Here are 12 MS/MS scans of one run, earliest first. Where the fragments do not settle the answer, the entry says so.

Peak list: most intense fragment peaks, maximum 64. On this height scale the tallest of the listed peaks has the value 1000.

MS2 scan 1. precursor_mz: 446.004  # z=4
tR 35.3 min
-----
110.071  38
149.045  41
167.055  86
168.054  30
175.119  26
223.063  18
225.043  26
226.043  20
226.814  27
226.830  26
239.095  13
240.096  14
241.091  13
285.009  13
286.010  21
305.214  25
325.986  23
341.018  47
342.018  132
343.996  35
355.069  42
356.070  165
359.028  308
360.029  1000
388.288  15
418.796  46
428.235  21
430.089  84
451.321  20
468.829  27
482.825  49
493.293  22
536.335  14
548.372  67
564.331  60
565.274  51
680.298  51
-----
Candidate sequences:
1) (tmtpro)-VK(tmtpro)QHN(deam)NFER (85%)
Peaks accounted for: imm. H (110.071), y1 (175.119), tag ion (305.214), b2++ (418.796), b3++ (482.825), y4 (565.274), y5 (680.298)

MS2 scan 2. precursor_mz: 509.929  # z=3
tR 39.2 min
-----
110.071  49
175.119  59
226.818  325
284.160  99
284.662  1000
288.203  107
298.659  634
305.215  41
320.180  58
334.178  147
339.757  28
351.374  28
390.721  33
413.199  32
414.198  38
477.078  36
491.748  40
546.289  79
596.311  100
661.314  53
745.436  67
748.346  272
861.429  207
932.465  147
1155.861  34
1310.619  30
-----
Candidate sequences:
1) (tmtpro)-D(-h2o)GHALSDEEIR (85%)
Peaks accounted for: imm. H (110.071), y1 (175.119), y2 (288.203), b3++ (298.659), tag ion (305.215), b4++ (334.178), b5++ (390.721), b7++ (491.748), y4 (546.289), b3 (596.311), y5 (661.314), y6 (748.346), y7 (861.429), y8 (932.465)

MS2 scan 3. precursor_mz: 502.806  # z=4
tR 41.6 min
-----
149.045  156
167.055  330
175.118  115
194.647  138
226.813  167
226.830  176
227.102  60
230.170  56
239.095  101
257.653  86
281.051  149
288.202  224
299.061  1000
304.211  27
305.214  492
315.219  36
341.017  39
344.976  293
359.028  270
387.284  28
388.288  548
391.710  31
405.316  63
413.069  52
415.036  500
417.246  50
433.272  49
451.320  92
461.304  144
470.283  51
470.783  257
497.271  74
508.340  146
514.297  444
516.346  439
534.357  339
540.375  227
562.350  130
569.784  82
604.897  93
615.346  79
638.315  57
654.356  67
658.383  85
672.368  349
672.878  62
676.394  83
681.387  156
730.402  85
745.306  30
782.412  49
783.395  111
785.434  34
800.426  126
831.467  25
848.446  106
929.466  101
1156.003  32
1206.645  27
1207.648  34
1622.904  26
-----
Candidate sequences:
1) K(tmtpro)TLK(tmtpro)EQGTPEIR (95%)
Peaks accounted for: y1 (175.118), y4++ (257.653), y2 (288.202), tag ion (305.214), b3-H2O++ (315.219), y7-H2O++ (391.710), a1 (405.316), y3 (417.246), y4-NH3 (497.271), y4 (514.297), b2-H2O (516.346), b2 (534.357), b4++ (540.375), b5++ (604.897), y5 (615.346), y6-H2O (654.356), y6 (672.368), y9-NH3++ (672.878), y9++ (681.387), y7-H2O (782.412), y7-NH3 (783.395), y7 (800.426), y8 (929.466)

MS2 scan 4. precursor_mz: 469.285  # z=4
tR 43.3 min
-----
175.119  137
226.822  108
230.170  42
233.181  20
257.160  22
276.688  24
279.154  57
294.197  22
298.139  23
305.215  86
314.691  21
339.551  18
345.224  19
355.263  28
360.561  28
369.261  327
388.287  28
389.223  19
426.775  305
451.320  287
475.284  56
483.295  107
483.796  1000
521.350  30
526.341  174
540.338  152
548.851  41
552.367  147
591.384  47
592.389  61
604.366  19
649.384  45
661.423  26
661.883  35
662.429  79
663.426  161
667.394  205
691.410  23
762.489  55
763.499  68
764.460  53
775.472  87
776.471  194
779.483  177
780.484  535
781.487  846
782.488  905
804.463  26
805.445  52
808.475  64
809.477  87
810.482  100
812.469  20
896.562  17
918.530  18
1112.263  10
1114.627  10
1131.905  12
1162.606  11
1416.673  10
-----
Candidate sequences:
1) (tmtpro)-K(tmtpro)N(deam)NLQDTK(tmtpro) (90%)
2) (tmtpro)-K(tmtpro)NN(deam)LQDTK(tmtpro) (5%)
Peaks accounted for for the leading candidate: y2++ (276.688), tag ion (305.215), b1++ (369.261), y4-H2O++ (389.223), b2++ (426.775), y1 (451.320), b3-NH3++ (475.284), b3++ (483.796), b4++ (540.338), y2 (552.367), b5++ (604.366), y3-H2O (649.384), b6++ (661.883), y3 (667.394)

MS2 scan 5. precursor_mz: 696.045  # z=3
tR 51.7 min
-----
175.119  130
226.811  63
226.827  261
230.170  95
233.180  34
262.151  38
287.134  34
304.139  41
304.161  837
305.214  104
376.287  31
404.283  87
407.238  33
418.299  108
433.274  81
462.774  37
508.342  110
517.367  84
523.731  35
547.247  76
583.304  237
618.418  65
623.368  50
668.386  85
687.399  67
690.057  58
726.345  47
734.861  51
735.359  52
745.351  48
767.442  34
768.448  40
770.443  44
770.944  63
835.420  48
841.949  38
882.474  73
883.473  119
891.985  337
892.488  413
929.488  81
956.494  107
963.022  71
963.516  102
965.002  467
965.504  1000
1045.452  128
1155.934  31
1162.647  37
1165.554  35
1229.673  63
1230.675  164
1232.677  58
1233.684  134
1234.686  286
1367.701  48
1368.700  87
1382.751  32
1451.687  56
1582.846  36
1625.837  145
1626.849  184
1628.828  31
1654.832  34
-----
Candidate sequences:
1) (tmtpro)-LVTPGIRPQGSEAGDQ(deam)R (90%)
Peaks accounted for: y1 (175.119), y2-NH3 (287.134), y2 (304.161), tag ion (305.214), b1 (418.299), b2 (517.367), y5 (547.247), b3 (618.418), y14-NH3++ (726.345), y14++ (734.861), y14++ 13C (735.359), b12++ (770.443), b12++ 13C (770.944), b15-NH3++ (883.473), b15++ (891.985), b15++ 13C (892.488), y10 (1045.452), y14-NH3 (1451.687)

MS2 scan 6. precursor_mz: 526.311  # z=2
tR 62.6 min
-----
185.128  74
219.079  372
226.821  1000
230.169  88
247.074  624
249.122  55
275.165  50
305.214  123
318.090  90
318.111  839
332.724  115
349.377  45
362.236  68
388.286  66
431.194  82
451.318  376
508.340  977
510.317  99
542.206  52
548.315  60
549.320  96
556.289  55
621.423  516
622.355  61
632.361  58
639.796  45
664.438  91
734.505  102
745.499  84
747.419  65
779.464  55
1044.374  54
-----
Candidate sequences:
1) DMALLGK(tmtpro) (98%)
Peaks accounted for: int(AL) (185.128), a2 (219.079), b2 (247.074), tag ion (305.214), b3 (318.111), b4 (431.194), y1 (451.318), y2 (508.340), y3 (621.423), y4 (734.505)

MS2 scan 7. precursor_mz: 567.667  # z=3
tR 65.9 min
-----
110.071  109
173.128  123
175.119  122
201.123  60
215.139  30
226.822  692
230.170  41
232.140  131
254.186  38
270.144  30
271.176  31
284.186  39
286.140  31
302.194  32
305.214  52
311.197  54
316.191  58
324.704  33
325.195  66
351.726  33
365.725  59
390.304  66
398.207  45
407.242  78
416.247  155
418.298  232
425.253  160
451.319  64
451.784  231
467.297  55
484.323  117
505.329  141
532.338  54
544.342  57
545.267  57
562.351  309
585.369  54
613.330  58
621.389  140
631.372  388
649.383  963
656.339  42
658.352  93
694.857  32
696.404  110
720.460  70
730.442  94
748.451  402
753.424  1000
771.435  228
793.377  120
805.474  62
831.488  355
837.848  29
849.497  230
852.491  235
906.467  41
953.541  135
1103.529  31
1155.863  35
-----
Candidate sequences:
1) (tmtpro)-LSGSVTVGE(-h2o)TPVIR (80%)
2) (tmtpro)-LSGSVTVGET(-h2o)PVIR (10%)
Peaks accounted for for the leading candidate: int(VT-CO) (173.128), y1 (175.119), int(VT) (201.123), y2-NH3 (271.176), y5-H2O++ (284.186), tag ion (305.214), a1 (390.304), b1 (418.298), y4-NH3 (467.297), y4 (484.323), b2 (505.329), b3-H2O (544.342), b3 (562.351), y5 (585.369), a4 (621.389), b4-H2O (631.372), b4 (649.383), y6 (696.404), a5 (720.460), b5-H2O (730.442), b5 (748.451), y7 (753.424), b6-H2O (831.488), b6 (849.497), y8 (852.491), y9 (953.541)

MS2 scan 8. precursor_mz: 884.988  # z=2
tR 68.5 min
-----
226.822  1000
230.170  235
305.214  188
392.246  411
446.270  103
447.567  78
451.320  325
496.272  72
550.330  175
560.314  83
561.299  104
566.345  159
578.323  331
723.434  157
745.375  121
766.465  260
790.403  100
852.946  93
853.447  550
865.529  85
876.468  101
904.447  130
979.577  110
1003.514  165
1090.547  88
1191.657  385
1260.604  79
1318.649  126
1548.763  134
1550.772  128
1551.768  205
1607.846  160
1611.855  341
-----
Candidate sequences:
1) (tmtpro)-SWPDNVSLDK(tmtpro) (99%)
Peaks accounted for: tag ion (305.214), b1 (392.246), y1 (451.320), a2 (550.330), b2-H2O (560.314), y2 (566.345), b2 (578.323), y4 (766.465), b4 (790.403), y5 (865.529), parent-NH3++ (876.468), b5 (904.447), y6 (979.577), b6 (1003.514), b7 (1090.547), y8 (1191.657), b9 (1318.649)

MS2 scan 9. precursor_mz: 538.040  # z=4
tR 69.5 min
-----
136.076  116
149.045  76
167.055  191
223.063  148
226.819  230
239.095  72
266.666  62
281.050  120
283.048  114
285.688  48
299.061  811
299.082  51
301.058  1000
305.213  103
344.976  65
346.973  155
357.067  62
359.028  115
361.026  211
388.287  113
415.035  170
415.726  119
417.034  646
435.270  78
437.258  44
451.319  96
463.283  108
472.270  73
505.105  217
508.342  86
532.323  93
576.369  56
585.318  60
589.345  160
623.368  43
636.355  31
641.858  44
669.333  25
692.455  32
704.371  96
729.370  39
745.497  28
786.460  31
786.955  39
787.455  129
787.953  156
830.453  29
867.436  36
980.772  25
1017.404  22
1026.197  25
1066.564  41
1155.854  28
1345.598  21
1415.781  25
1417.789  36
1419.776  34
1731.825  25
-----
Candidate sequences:
1) MEHK(tmtpro)IEPLYDGPLFR (90%)
Peaks accounted for: imm. Y (136.076), y4++ (266.666), tag ion (305.213), b4++ (415.726), y3 (435.270), b5++ (472.270), y4 (532.323), b7++ (585.318), y5 (589.345), b8++ (641.858), y6 (704.371), b4 (830.453), y7 (867.436)

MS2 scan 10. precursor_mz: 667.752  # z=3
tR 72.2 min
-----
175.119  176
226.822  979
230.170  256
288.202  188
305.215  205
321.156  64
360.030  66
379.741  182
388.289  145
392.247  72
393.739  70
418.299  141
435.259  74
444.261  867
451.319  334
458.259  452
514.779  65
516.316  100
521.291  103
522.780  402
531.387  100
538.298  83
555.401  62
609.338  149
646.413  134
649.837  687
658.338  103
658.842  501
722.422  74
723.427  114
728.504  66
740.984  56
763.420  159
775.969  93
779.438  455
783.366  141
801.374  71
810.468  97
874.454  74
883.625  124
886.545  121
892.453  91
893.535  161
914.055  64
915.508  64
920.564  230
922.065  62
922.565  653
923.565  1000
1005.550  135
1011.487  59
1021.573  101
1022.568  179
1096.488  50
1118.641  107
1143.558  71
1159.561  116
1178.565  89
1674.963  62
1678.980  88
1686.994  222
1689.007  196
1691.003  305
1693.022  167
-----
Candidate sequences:
1) (tmtpro)-SQ(deam)LEEIIK(tmtpro)K(tmtpro) (85%)
Peaks accounted for: tag ion (305.215), b1 (392.247), y1 (451.319), b2 (521.291), y4++ (555.401), y7++ (740.984), b4 (763.420), b8++ (775.969), b5-H2O (874.454), y2 (883.625), b5 (892.453), b6 (1005.550), b7 (1118.641)

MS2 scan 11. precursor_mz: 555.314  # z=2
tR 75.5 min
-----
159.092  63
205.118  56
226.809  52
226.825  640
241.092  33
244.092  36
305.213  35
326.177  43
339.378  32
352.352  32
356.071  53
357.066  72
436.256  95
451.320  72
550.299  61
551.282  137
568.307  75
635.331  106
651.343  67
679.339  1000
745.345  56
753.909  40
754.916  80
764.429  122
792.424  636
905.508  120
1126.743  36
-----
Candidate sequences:
1) (tmtpro)-MN(deam)QLLVS (80%)
2) (tmtpro)-MNQ(deam)LLVS (15%)
Peaks accounted for for the leading candidate: y2 (205.118), int(N(deam)Q) (244.092), tag ion (305.213), b1 (436.256), b2 (551.282), a3 (651.343), b3 (679.339), a4 (764.429), b4 (792.424), b5 (905.508)

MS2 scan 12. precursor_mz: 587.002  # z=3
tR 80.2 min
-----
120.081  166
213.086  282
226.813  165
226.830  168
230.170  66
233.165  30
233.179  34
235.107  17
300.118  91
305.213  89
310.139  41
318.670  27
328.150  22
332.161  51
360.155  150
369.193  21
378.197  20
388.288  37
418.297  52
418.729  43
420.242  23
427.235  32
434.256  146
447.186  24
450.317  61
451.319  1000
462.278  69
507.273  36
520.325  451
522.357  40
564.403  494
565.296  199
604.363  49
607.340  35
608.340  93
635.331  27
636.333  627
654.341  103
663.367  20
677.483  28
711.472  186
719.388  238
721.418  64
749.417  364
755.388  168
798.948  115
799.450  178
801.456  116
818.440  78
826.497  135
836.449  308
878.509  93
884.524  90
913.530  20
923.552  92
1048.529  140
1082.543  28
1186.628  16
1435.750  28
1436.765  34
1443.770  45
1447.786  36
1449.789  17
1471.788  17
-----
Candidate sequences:
1) (tmtpro)-EMALSPDFIK(tmtpro) (99%)
Peaks accounted for: imm. F (120.081), int(PD) (213.086), int(SPD) (300.118), tag ion (305.213), int(PDF) (360.155), b1 (434.256), int(SPDF) (447.186), y1 (451.319), y5++ (462.278), y2 (564.403), b2 (565.296), a3 (608.340), b3 (636.333), y3 (711.472), a4 (721.418), b4 (749.417), b5-H2O (818.440), y4 (826.497), b5 (836.449), y5 (923.552), b7 (1048.529)

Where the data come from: Digested with trypsin. Instrument for these spectra: Orbitrap Fusion Lumos.